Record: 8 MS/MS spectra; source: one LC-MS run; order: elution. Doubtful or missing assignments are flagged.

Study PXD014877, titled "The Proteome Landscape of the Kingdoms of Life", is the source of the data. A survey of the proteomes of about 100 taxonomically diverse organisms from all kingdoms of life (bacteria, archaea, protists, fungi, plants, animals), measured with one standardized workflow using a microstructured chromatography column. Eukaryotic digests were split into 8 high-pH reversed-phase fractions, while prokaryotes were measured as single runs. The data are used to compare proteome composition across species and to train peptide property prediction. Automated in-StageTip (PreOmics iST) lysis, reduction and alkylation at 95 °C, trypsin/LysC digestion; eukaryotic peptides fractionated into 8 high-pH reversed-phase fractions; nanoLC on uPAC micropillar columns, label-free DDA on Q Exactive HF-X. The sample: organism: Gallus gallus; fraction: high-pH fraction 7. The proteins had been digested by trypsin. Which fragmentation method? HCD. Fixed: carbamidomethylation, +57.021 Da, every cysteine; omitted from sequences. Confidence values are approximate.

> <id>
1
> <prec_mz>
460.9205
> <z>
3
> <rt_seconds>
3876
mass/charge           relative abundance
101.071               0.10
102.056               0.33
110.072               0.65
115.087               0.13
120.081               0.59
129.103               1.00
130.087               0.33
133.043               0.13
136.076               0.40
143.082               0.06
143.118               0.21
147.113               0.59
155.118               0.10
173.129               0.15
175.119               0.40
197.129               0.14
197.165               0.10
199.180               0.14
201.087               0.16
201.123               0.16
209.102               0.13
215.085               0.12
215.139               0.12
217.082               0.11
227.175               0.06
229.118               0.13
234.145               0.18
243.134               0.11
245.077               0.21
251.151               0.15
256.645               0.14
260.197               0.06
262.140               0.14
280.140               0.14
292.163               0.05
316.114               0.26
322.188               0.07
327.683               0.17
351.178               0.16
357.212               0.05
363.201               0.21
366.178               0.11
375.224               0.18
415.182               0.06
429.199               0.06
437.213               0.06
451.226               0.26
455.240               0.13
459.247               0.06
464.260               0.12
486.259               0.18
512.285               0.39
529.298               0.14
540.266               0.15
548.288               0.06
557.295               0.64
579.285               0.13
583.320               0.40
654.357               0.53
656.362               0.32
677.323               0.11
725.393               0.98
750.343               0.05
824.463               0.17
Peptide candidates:
1. KLDEAVAAAHLDK (confident)
Modified residues: none
Calculated monoisotopic mass: 1379.7409 Da
Precursor mass error: -0.9 ppm
Share of listed intensity explained: 71%
Assignments:
  102.056 immonium E
  110.072 immonium H
  115.087 AA-28 internal
  129.103 y1-18
  130.087 y1-17
  143.082 AA internal
  147.113 y1
  201.087 EA internal
  201.123 LD-28 internal
  209.102 AH internal
  217.082 DE-28 internal
  229.118 LD internal
  245.077 DE internal
  251.151 HL internal
  256.645 y4(2+)
  262.140 y2
  280.140 AAH internal
  292.163 y5(2+)
  316.114 DEA internal
  322.188 AHL internal
  327.683 y6(2+)
  351.178 AAAH internal
  357.212 b3
  363.201 y7(2+)
  366.178 HLD internal
  375.224 y3
  415.182 DEAV internal
  429.199 LDEA internal
  437.213 AHLD internal
  486.259 b4
  512.285 y4
  529.298 a5
  540.266 b5-17
  557.295 b5
  583.320 y5
  654.357 y6
  656.362 b6
  725.393 y7
  824.463 y8

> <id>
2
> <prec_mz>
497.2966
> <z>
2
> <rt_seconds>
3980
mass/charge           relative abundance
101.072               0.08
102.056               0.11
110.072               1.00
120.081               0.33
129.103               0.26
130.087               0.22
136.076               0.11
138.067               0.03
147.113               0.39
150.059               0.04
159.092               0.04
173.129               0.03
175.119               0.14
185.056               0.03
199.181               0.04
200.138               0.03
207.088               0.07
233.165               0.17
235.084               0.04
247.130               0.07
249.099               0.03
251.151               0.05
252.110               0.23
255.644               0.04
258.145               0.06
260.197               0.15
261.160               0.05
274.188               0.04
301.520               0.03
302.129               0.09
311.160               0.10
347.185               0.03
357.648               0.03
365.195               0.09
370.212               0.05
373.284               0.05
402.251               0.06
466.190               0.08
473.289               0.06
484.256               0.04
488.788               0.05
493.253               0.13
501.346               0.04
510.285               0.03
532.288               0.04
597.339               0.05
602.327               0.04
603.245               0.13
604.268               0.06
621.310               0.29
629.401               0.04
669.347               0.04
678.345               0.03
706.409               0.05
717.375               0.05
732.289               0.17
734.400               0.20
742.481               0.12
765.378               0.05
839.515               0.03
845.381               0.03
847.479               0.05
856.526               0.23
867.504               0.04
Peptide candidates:
1. HNIQQLLK (leaning)
2. HNIQQILK (doubtful)
I/L variants: identical fragment masses.
Assignments under the best match:
  101.072 immonium Q
  110.072 immonium H
  129.103 y1-18
  130.087 y1-17
  147.113 y1
  235.084 b2-17
  247.130 b4(2+)
  252.110 b2
  260.197 y2
  311.160 b5(2+)
  347.185 b3-18
  365.195 b3
  370.212 IQQ internal
  373.284 y3
  484.256 NIQQ internal
  488.788 p-17(2+)
  493.253 b4
  501.346 y4
  621.310 b5
  629.401 y5
  717.375 b6-17
  734.400 b6
  742.481 y6
  847.479 b7
  856.526 y7

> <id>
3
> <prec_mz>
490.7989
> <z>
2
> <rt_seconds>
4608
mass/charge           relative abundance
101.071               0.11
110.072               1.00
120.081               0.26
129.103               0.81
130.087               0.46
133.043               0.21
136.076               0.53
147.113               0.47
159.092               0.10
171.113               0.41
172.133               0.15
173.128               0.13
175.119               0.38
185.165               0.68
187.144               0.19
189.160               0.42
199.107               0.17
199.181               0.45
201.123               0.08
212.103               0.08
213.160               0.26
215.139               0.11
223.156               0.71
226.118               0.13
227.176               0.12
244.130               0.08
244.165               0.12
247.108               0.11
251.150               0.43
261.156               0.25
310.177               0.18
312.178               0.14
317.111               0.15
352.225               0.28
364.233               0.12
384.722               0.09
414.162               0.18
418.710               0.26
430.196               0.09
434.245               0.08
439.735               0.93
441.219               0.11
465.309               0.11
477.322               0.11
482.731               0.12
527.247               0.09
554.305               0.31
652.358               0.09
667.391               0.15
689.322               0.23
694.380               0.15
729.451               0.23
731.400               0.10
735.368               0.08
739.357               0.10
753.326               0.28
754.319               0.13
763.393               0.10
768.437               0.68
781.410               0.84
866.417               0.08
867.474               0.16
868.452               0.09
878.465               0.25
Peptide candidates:
1. LVTILEHR (confident)
Modified residues: none
Calculated monoisotopic mass: 979.5815 Da
Precursor mass error: +1.8 ppm
Share of listed intensity explained: 23%
Assignments:
  110.072 immonium H
  175.119 y1
  185.165 a2
  213.160 b2
  312.178 y2
  384.722 y6(2+)
  441.219 y3
  554.305 y4
  667.391 y5
  768.437 y6

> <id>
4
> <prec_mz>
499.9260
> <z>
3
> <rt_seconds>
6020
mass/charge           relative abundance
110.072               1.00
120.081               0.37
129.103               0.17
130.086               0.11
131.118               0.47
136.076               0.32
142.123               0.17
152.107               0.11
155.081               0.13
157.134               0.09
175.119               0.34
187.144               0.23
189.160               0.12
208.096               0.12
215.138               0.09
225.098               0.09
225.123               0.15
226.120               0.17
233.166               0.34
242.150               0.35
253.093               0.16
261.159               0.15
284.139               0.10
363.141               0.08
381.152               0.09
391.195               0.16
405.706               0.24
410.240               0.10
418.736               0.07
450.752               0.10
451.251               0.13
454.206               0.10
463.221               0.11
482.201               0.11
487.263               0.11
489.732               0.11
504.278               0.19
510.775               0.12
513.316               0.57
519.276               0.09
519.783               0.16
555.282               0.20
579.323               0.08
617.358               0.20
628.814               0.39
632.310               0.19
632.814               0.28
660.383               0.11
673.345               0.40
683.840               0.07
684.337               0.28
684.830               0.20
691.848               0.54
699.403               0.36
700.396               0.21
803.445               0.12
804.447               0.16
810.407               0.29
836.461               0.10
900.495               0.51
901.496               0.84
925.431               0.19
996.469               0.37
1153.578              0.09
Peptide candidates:
1. LQFIADHCPQLR (confident)
Modified residues: only the fixed ones
Calculated monoisotopic mass: 1496.7558 Da
Precursor mass error: +0.2 ppm
Share of listed intensity explained: 38%
Assignments:
  110.072 immonium H
  120.081 immonium F
  175.119 y1
  225.123 b2-17
  242.150 b2
  405.706 y6(2+)
  463.221 y7(2+)
  489.732 y8-18(2+)
  513.316 y4
  555.282 y9(2+)
  628.814 y10(2+)
  673.345 y5
  683.840 y11-18(2+)
  684.337 y11-17(2+)
  810.407 y6
  925.431 y7
  996.469 y8
Apparently also in the isolation window: LTQDHPWLLSER [z=3] - b2 215.138, y3 391.195, y4 504.278, y5 617.358, y6 803.445, y7 900.495

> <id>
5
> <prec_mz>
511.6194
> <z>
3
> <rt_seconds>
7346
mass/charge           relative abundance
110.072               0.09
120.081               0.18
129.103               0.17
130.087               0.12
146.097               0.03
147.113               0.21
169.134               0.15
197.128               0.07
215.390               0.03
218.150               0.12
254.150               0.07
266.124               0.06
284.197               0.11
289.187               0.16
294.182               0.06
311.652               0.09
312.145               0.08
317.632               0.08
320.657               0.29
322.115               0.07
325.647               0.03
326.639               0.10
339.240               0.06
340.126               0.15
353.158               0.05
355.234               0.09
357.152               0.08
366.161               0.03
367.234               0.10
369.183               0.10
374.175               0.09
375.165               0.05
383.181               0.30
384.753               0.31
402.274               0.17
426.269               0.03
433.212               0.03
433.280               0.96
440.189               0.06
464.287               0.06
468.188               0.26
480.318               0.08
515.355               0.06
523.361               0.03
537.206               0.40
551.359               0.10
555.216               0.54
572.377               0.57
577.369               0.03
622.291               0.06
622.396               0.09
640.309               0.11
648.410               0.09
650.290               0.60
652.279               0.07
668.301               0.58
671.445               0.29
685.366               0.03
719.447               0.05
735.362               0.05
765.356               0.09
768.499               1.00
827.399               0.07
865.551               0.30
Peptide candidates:
1. DSHQSLPPVGILAAK (confident)
Modified residues: none
Calculated monoisotopic mass: 1531.8358 Da
Precursor mass error: +0.3 ppm
Share of listed intensity explained: 83%
Assignments:
  110.072 immonium H
  129.103 y1-18
  130.087 y1-17
  147.113 y1
  169.134 PV-28 internal
  197.128 PV internal
  218.150 y2
  254.150 PVG internal
  266.124 HQ internal
  284.197 GIL internal
  289.187 y3
  294.182 PPV internal
  322.115 b3-18
  325.647 b6-18(2+)
  340.126 b3
  353.158 SHQ internal
  355.234 GILA internal
  367.234 PVGI internal
  374.175 b7-18(2+)
  383.181 b7(2+)
  384.753 y8(2+)
  402.274 y4
  433.280 y9(2+)
  440.189 a4
  464.287 PPVGI internal
  468.188 b4
  480.318 PVGIL internal
  515.355 y5
  537.206 b5-18
  551.359 PVGILA internal
  555.216 b5
  572.377 y6
  577.369 PPVGIL internal
  640.309 a6
  650.290 b6-18
  668.301 b6
  671.445 y7
  685.366 b14-17(2+)
  765.356 b7
  768.499 y8
  865.551 y9

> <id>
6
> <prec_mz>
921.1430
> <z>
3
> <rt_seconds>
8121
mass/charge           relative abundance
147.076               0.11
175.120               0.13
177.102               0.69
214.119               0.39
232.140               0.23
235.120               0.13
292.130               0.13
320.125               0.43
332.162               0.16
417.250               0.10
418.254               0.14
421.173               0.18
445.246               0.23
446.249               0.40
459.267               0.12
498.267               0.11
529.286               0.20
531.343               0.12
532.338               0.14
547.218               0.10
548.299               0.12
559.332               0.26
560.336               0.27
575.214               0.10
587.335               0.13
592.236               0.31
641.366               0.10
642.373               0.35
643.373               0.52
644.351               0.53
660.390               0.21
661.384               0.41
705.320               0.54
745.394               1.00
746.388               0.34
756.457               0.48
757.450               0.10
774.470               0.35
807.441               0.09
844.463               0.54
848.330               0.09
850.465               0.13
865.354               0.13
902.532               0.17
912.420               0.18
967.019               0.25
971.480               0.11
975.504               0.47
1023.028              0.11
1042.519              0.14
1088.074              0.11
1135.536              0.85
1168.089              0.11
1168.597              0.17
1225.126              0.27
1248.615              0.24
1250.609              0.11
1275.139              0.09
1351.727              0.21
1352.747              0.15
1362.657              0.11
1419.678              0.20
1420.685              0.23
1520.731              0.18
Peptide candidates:
1. GGVVNCLEPHPHLPVLATSGLDHDVK (fairly confident)
Modified residues: only the fixed ones
Calculated monoisotopic mass: 2760.4017 Da
Precursor mass error: +2.0 ppm
Share of listed intensity explained: 13%
Assignments:
  214.119 b3
  498.267 y4
  967.019 y18(2+)
  971.480 y9
  1023.028 y19-17(2+)
  1042.519 y10
  1088.074 y20(2+)
  1168.089 y21(2+)
  1168.597 y21(2+) 13C
  1225.126 y22(2+)
  1351.727 y13

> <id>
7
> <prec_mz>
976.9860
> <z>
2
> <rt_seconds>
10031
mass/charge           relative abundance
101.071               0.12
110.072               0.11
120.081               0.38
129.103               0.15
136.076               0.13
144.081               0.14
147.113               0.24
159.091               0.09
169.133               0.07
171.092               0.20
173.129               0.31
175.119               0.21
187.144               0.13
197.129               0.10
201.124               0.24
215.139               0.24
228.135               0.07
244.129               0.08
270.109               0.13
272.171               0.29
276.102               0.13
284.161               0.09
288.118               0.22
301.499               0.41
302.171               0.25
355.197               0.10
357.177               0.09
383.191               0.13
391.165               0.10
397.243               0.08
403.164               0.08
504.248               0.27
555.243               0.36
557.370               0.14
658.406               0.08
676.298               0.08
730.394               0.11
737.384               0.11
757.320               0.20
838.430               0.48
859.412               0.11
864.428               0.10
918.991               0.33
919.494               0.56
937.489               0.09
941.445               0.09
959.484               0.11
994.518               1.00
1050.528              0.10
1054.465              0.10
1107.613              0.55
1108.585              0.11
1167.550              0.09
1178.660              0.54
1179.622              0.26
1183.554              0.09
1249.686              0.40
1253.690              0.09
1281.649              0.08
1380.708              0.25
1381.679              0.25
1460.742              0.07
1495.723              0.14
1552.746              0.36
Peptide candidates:
1. EGTIGDMAALGVTESFQVK (confident)
Modified residues: none
Calculated monoisotopic mass: 1951.9561 Da
Precursor mass error: +0.7 ppm
Share of listed intensity explained: 59%
Assignments:
  101.071 immonium Q
  120.081 immonium F
  129.103 y1-18
  147.113 y1
  173.129 VT-28 internal
  187.144 TI-28 internal
  197.129 TI-18 internal
  201.124 VT internal
  215.139 TI internal
  228.135 QV internal
  270.109 b3-18
  288.118 b3
  383.191 b4-18
  555.243 b6-18
  737.384 y6
  757.320 b8-18
  838.430 y7
  919.494 y8-18
  937.489 y8
  941.445 b10-18
  994.518 y9
  1107.613 y10
  1178.660 y11
  1249.686 y12
  1380.708 y13
  1495.723 y14
  1552.746 y15

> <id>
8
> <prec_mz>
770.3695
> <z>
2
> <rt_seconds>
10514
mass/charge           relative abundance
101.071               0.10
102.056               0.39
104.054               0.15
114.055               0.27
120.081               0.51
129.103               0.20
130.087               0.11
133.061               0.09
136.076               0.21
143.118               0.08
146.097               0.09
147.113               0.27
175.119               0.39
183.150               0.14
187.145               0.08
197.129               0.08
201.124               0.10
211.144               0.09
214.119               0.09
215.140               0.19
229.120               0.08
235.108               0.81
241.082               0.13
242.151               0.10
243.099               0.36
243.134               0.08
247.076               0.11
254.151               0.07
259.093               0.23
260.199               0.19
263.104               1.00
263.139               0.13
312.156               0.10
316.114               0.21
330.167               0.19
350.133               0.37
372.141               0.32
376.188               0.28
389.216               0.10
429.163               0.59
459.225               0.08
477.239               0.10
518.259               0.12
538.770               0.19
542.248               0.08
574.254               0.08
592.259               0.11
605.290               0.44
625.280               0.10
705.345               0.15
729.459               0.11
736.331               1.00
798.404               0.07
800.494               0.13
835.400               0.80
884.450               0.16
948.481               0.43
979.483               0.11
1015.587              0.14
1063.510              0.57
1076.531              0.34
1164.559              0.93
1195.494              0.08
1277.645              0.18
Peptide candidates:
1. DFLTDLVMSEVDR (confident)
Modified residues: none
Calculated monoisotopic mass: 1538.7287 Da
Precursor mass error: -2.7 ppm
Share of listed intensity explained: 61%
Assignments:
  102.056 immonium E
  104.054 immonium M
  120.081 immonium F
  175.119 y1
  187.145 LT-28 internal
  197.129 LT-18 internal
  201.124 DL-28 internal
  215.140 LT internal
  229.120 DL internal
  235.108 a2
  263.104 b2
  312.156 LTD-18 internal
  330.167 LTD internal
  376.188 b3
  389.216 y3
  459.225 b4-18
  477.239 b4
  518.259 y4
  574.254 b5-18
  592.259 b5
  605.290 y5
  705.345 b6
  736.331 y6
  835.400 y7
  948.481 y8
  1063.510 y9
  1164.559 y10
  1277.645 y11